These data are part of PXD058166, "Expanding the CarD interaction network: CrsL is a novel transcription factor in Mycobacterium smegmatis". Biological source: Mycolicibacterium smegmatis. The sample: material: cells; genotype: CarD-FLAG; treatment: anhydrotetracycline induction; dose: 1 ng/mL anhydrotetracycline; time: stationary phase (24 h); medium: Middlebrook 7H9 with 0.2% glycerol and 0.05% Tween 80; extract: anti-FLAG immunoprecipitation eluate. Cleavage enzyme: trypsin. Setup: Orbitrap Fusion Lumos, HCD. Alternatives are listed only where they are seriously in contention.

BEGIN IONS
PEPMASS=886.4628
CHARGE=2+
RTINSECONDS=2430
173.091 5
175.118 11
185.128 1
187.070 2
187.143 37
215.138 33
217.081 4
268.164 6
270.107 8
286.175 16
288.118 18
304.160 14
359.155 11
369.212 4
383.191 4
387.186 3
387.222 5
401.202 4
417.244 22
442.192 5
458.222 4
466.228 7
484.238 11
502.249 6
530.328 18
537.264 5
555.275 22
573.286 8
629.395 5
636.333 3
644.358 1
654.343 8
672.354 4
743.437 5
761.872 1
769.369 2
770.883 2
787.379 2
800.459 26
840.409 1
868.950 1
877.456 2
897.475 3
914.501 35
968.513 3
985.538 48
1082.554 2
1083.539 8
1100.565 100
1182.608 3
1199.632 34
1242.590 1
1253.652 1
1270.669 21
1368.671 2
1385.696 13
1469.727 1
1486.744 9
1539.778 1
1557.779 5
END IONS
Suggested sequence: TLATDAVDANGNVIIER
Probability correct: 99%
Other possibilities: none found
Modifications: none | Share of listed intensity explained: 95% | Cleavages seen: 15 of 16 | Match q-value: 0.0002 | From protein: DNA-directed RNA polymerase subunit beta' (rpoC, A0QS66) | Measured neutral mass: 1770.911 Da
What each peak is: 173.091 -> int. AT, 175.118 -> y(1), 185.128 -> int. LA, 187.070 -> int. DA, 187.143 -> a(2), 215.138 -> b(2), 217.081 -> int. TD, 268.164 -> b(3)-H2O, 270.107 -> int. ATD-H2O, 286.175 -> b(3), 288.118 -> int. ATD, 304.160 -> y(2), 359.155 -> int. ATDA, 369.212 -> b(4)-H2O, 387.186 -> int. TDAV, 387.222 -> b(4), 401.202 -> int. LATD, 417.244 -> y(3), 484.238 -> b(5)-H2O, 502.249 -> b(5), 530.328 -> y(4), 555.275 -> b(6)-H2O, 573.286 -> b(6), 629.395 -> y(5), 644.358 -> a(7), 654.343 -> b(7)-H2O, 672.354 -> b(7), 743.437 -> y(6), 769.369 -> b(8)-H2O, 770.883 -> y(15)-NH3++, 787.379 -> b(8), 800.459 -> y(7), 840.409 -> b(9)-H2O, 877.456 -> parent-H2O++, 897.475 -> y(8)-NH3, 914.501 -> y(8), 968.513 -> y(9)-NH3, 985.538 -> y(9), 1082.554 -> y(10)-H2O, 1083.539 -> y(10)-NH3, 1100.565 -> y(10), 1182.608 -> y(11)-NH3, 1199.632 -> y(11), 1242.590 -> b(13), 1253.652 -> y(12)-NH3, 1270.669 -> y(12), 1368.671 -> y(13)-NH3, 1385.696 -> y(13), 1469.727 -> y(14)-NH3, 1486.744 -> y(14), 1539.778 -> y(15)-H2O, 1557.779 -> y(15)